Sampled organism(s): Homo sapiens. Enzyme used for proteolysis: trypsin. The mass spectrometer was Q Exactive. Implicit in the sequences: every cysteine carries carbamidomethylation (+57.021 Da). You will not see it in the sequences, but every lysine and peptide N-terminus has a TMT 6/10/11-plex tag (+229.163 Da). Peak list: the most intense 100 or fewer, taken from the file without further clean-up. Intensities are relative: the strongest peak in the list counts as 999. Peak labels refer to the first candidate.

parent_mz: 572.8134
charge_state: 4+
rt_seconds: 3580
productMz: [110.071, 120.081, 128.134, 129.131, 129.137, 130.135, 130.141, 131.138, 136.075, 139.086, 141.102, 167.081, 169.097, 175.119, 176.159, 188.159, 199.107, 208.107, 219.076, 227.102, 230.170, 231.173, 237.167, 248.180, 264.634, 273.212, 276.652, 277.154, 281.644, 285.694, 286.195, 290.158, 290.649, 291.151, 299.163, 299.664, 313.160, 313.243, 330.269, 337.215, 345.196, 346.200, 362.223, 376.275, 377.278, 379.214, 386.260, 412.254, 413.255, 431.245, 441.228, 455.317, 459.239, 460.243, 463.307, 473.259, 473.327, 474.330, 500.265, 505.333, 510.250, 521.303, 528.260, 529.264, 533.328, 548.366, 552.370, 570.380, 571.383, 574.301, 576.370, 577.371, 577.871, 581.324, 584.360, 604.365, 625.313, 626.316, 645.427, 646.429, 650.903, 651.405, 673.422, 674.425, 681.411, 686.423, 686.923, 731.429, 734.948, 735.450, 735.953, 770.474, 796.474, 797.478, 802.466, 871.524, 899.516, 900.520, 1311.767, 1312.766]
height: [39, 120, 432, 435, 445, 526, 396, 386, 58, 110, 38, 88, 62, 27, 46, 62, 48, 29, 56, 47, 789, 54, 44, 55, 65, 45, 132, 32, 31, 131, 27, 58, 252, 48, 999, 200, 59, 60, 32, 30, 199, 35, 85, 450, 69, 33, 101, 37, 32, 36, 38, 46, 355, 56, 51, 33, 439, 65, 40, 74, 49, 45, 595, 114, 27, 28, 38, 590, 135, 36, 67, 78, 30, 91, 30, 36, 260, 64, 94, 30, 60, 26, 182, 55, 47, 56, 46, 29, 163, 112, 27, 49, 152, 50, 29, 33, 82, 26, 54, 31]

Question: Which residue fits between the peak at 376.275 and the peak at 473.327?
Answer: The residue matching the gap of 97.052 is proline (P), residue mass 97.053.

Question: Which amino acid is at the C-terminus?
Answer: K = lysine.

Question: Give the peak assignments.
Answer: 376.275 y(1) +K, 473.327 y(2) +P, 237.167 y(2)++, 570.380 y(3) +P, 285.694 y(3)++, 796.474 y(5) +PE, 577.371 y(6)++ +K, 650.903 y(7)++ +F, 686.423 y(8)++ +A, 734.948 y(9)++ +P, 345.196 b(1) +D, 459.239 b(2) +N, 455.317 y(2)-H2O, 552.370 y(3)-H2O, 681.411 y(4)-H2O, 441.228 b(2)-H2O, 528.260 b(3)-H3PO4, 625.313 b(4)-H3PO4, 431.245 a(2), 141.102 PA-CO internal, 169.097 PA internal, 199.107 PE-CO internal, 227.102 PE internal, 505.333 FK internal, 576.370 AFK internal, 584.360 KPE internal, 673.422 PAFK internal, 731.429 FKPE internal, 770.474 PPAFK internal, 899.516 PAFKPE internal, 120.081 immonium F, 230.170 cleaved tag, 128.134 reporter, 129.131 reporter, 129.137 reporter, 130.135 reporter, 130.141 reporter, 131.138 reporter, 231.173 cleaved tag M+1, 286.195 y(3)++ M+1, 346.200 b(1) M+1, 377.278 y(1) M+1, 460.243 b(2) M+1, 474.330 y(2) M+1, 529.264 b(3)-H3PO4 M+1, 571.383 y(3) M+1, 577.871 y(6)++ M+1, 626.316 b(4)-H3PO4 M+1, 651.405 y(7)++ M+1, 674.425 PAFK internal M+1, 686.923 y(8)++ M+1, 735.450 y(9)++ M+1, 735.953 y(9)++ M+2, 797.478 y(5) M+1, 900.520 PAFKPE internal M+1

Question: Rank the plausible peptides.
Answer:
1. DNS[Phospho]PPPAFKPEPPK [0.99]

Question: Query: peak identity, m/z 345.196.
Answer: m/z 345.196 represents b(1), namely the first residue (D), charge 1+.

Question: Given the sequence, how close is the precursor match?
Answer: Theory gives m/z 572.8128; the error is then +1.0 ppm.

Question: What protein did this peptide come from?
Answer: Tight junction protein 2 (TJP2, Q9UDY2), residues 984 to 997.